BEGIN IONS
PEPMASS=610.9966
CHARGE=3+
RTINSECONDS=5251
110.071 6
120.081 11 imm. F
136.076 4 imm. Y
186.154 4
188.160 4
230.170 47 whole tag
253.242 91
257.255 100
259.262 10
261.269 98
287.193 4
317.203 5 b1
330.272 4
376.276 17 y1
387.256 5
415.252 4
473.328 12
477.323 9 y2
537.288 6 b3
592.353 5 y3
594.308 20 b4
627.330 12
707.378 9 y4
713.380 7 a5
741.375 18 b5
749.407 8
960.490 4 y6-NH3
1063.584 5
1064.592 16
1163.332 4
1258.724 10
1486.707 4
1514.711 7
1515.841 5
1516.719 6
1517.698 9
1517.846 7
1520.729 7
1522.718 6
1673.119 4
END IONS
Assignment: [TMT6plex]-SGYGFINRDDTK[TMT6plex]
ID confidence: 0.99
Alternative assignments: -
PTMs: a TMT 6/10/11-plex tag on the N-terminus and a TMT 6/10/11-plex tag on K12 | Formula: C75[13C]8H129N19[15N]2O25 | Calculated mass: 1829.9678 Da | Error: +0.1 ppm | Cleavages seen: 8 of 11 | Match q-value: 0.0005 | Order not shown by the fragments: G2-Y3, I6-R8

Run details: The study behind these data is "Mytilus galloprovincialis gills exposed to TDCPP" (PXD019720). Biological source: Mytilus galloprovincialis. The sample: run type: fraction series; material: gills; mixed conditions: control, solvent control (acetone) and TDCPP 10 µg/L at 7 and 28 days; extract: high pH reversed-phase peptide fraction; fraction: fraction 4. Proteolysis: trypsin. Mass spectrometer: LTQ Orbitrap Elite.